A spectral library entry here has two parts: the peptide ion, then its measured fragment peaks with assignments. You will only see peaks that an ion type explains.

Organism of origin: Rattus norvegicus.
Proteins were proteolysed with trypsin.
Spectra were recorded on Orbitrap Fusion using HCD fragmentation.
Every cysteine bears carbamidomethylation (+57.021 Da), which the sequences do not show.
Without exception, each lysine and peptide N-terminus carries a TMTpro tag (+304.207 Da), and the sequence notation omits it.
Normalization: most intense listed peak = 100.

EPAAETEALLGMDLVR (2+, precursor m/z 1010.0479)
141.103 5 PA-CO internal
158.093 6 y1-NH3
169.098 8 PA internal
175.119 52 y1
240.135 10 PAA internal
257.161 7 y2-NH3
274.188 7 y2
284.125 4 AET-H2O internal
302.135 5 AET internal
304.097 5 GMD internal
305.215 17 tag ion
369.178 14 PAAE internal
370.245 4 y3-NH3
387.272 79 y3
406.263 42 a1
417.181 7 LGMD internal
431.177 3 AETE internal
434.258 100 b1
470.225 5 PAAET internal
485.273 6 y4-NH3
502.300 7 y4
531.310 3 b2
599.268 7 PAAETE internal
602.349 11 b3
633.341 3 y5
673.387 10 b4
690.362 11 y6
802.427 9 b5
803.445 11 y7
916.531 8 y8
987.568 25 y9
1032.519 5 b7
1103.555 10 b8
1116.611 6 y10
1216.639 4 b9
1217.659 17 y11
1346.696 4 y12
1417.734 6 y13
1488.770 3 y14
1585.828 49 y15
Confidence in the match: 99%

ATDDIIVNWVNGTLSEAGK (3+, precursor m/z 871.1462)
159.092 50 imm. W
213.160 3 IV internal
214.119 8 VN internal
255.109 8 NGT-H2O internal
258.160 4 WV-CO internal
273.119 3 NGT internal
273.135 8 NW-CO internal
286.155 3 WV internal
301.130 8 NW internal
305.215 10 tag ion
327.203 4 IVN internal
348.257 4 a1
376.252 10 b1
400.198 10 VNW internal
451.320 23 y1
508.341 47 y2
579.378 34 y3
592.326 8 b3
690.411 3 y4-H2O
707.353 67 b4
708.421 17 y4
777.442 3 y5-H2O
792.441 5 a5
795.453 31 y5
802.425 4 b5-H2O
820.437 100 b5
905.526 3 a6
908.537 9 y6
933.520 57 b6
1009.586 3 y7
1032.589 23 b7
1066.606 5 y8
1118.633 3 a8
1146.631 26 b8
1163.626 4 y9-NH3
1180.648 7 y9
1279.718 2 y10
1332.712 3 b9
Confidence in the match: 99%

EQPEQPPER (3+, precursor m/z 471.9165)
158.093 9 y1-NH3
175.119 65 y1
195.113 6 PP internal
199.108 25 PE-CO internal
209.093 13 PE-H2O internal
226.119 6 QP internal
227.103 38 PE internal
249.638 10 y4^2+
258.109 3 EQ internal
304.163 3 y2
304.662 12 y5-H2O^2+
305.215 35 tag ion
324.155 4 PPE internal
355.162 9 QPE internal
384.188 15 y3-NH3
401.215 29 y3
406.263 14 a1
434.258 92 b1
480.257 3 y4-H2O
481.242 15 y4-NH3
498.268 81 y4
534.321 19 a2
545.290 7 b2-NH3
562.317 100 b2
608.317 9 y5-H2O
609.299 13 y5-NH3
626.327 22 y5
737.358 8 y6-H2O
755.369 6 y6
788.411 7 b4
852.420 9 y7
Confidence in the match: 99%

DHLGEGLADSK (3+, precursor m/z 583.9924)
143.118 7 LG-CO internal
171.113 4 LG internal
187.071 9 GE internal
244.093 15 GEG internal
279.154 66 b2^2+
305.214 30 tag ion
335.696 21 b3^2+
357.177 5 LGEG internal
364.206 39 b4^2+
420.241 70 b1
428.728 11 b5^2+
429.229 11 b5^2+ 13C
448.233 6 b6-H2O^2+
451.320 46 y1
457.239 59 b6^2+
529.305 18 a2
538.352 36 y2
539.289 5 b2-H2O
557.300 100 b2
642.390 4 a3
653.379 22 y3
670.384 9 b3
724.416 21 y4
894.522 5 y6
913.467 4 b6
Confidence in the match: 99%

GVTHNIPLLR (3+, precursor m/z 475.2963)
158.093 13 y1-NH3
175.119 60 y1
183.150 28 IP-CO internal
199.181 5 LL-CO internal
211.119 5 TH-CO internal
211.145 39 IP internal
227.176 4 LL internal
239.114 8 TH internal
252.110 17 HN internal
271.177 21 y2-NH3
288.203 9 y2
305.215 17 tag ion
324.229 10 IPL internal
341.204 11 b4-H2O^2+
350.210 25 b4^2+
353.157 5 THN internal
362.236 40 b1
365.194 4 HNI internal
384.261 6 y3-NH3
401.287 6 y3
407.231 26 b5^2+
433.310 18 a2
461.305 54 b2
481.314 27 y4-NH3
498.341 100 y4
534.359 9 a3
544.343 33 b3-H2O
562.353 88 b3
611.425 25 y5
699.413 6 b4
708.444 7 y6-NH3
725.468 37 y6
862.527 7 y7
963.576 5 y8
Confidence in the match: 99%

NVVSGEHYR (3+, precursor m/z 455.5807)
136.076 3 imm. Y
145.061 1 SG internal
158.093 5 y1-NH3
175.119 21 y1
238.125 6 y3^2+
249.099 3 EH-H2O internal
267.109 3 EH internal
273.135 3 HY-CO internal
293.641 2 y4-H2O^2+
301.130 5 HY internal
305.215 11 tag ion
306.120 2 GEH-H2O internal
321.156 3 y2-NH3
324.131 4 GEH internal
331.157 2 y5^2+
338.183 9 y2
391.263 11 a1
411.163 8 SGEH internal
419.258 100 b1
458.216 4 y3-NH3
475.242 13 y3
490.332 23 a2
518.327 43 b2
604.284 2 y4
617.395 2 b3
661.307 8 y5
730.327 2 y6-H2O
731.311 5 y6-NH3
748.339 35 y6
847.407 5 y7
Confidence in the match: 99%